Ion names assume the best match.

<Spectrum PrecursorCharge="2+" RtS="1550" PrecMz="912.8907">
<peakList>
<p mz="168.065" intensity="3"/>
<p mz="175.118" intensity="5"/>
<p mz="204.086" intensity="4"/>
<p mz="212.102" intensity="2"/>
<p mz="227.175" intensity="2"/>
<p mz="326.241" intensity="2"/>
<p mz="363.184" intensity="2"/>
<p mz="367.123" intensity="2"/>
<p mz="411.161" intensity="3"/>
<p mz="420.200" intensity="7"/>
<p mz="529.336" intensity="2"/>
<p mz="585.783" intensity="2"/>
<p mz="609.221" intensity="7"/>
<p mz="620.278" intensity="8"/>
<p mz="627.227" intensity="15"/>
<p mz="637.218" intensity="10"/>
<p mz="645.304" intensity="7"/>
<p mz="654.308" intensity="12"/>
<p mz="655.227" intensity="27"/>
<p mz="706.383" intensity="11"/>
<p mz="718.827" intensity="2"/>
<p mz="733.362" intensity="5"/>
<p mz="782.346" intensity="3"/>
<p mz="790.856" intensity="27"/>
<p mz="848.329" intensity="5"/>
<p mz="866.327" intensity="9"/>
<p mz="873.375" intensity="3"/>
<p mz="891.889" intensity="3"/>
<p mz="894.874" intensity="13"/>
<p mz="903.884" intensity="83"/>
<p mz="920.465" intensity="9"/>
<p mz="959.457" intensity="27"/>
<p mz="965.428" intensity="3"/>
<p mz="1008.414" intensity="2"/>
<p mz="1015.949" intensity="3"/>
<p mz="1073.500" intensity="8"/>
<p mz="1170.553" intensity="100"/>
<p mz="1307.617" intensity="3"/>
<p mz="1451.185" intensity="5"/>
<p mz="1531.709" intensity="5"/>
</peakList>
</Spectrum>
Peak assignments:
- y10, 1170.553
- prec-H2O++, 903.884
- y8, 959.457
- b6, 655.227
- y14++, 790.856
- y11++, 654.308
- b6-H2O, 637.218
- b8, 866.327
- y9, 1073.500
- y5, 620.278
- y3, 420.200
- y11-H2O++, 645.304
- y6, 733.362
- y1, 175.118
- y14-NH3++, 782.346
- internal-GTDH, 411.161
- y11, 1307.617
- internal-PN, 212.102
- y10++, 585.783
Interpretation: EDGTDHPNPEIAEMNR [near certain, 99%]
Calculated mass: 1823.7744 Da | Intensity explained: 77% | Bonds covered: 9 of 15 | Species: Arabidopsis thaliana | Observed mass: 1823.767 Da

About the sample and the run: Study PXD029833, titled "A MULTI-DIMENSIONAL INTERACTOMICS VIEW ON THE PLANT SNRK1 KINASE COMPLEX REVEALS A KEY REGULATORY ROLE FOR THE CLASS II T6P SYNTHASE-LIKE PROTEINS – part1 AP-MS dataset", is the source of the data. Sample from Arabidopsis thaliana. The digesting enzyme was trypsin.